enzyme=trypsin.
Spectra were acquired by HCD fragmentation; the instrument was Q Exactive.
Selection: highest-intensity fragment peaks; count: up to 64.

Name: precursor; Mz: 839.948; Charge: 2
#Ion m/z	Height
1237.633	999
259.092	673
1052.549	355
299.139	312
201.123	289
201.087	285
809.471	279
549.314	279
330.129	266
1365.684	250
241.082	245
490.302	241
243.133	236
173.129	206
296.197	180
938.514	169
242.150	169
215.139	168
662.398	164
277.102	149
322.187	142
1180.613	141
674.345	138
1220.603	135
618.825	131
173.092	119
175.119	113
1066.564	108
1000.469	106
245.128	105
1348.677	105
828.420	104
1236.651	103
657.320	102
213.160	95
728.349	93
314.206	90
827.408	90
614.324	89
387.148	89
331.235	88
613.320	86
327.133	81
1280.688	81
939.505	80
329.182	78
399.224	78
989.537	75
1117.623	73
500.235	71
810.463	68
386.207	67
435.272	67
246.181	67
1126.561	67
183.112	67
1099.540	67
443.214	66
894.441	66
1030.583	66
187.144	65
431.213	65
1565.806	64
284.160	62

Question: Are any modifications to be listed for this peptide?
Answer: No reportable modification.

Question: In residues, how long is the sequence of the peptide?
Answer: Length: 14 residues.

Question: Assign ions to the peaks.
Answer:
y1 +R	175.12
y2 +F	322.19
y3 +L	435.27
y4 +N	549.31
y5 +I	662.40
y6 +F	809.47
y7 +E	938.51
y8 +N	1052.55
y9 +Q	1180.61
y10 +G	1237.63
y11 +Q	1365.68
y13 +SL	1565.81
b2 +IS	201.12
b3 +L	314.21
y10-NH3	1220.60
y11-H2O^2	674.35
b2-H2O	183.11
b3-H2O	296.20
b9-NH3	1000.47
a2	173.13
int. LQ	242.15
int. SLQ	329.18

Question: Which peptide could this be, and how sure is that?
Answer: ISLQGQNEFINLFR
Estimated probability: 99%
Other candidates: n/a

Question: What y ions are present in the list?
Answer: y1, y2, y3, y4, y5, y6, y7, y8, y9, y10, y11 and y13.